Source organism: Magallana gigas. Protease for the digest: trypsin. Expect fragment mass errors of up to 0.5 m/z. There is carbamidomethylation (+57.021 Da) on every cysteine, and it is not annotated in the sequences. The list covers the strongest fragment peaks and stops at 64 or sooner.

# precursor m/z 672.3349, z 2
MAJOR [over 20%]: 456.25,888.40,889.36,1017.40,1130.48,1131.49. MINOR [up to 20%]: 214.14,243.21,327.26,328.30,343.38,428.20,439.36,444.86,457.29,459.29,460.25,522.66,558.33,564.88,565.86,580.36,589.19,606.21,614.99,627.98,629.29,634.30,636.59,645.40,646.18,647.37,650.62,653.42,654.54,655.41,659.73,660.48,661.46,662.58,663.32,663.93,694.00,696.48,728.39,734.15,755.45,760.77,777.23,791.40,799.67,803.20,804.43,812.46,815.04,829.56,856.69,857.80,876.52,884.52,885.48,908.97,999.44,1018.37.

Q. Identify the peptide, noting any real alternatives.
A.
1. NVIEPMAEDGLR | 0.99

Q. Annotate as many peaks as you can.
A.
* 214.14 = b2
* 327.26 = b3
* 428.20 = a4
* 439.36 = b4-NH3
* 444.86 = y8^2+
* 456.25 = b4
* 457.29 = b4 13C
* 460.25 = y4
* 565.86 = y10^2+
* 589.19 = y5
* 660.48 = y6
* 661.46 = y6 13C
* 663.32 = precursor-H2O^2+
* 755.45 = b7
* 791.40 = y7
* 884.52 = b8
* 888.40 = y8
* 889.36 = y8 13C
* 1017.40 = y9
* 1018.37 = y9 13C
* 1130.48 = y10
* 1131.49 = y10 13C

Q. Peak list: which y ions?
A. y4, y5, y6, y7, y8, y9 and y10.

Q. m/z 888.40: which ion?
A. The peak at m/z 888.40 is assigned to y8, which represents the last 8 residues (PMAEDGLR), charge 1+.

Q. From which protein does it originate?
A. Calcium-transporting ATPase (CGI_10023684, K1QZU8), residues 611 to 622 (shared; other genes: 1).

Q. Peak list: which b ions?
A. b2, b3, b4, b7 and b8.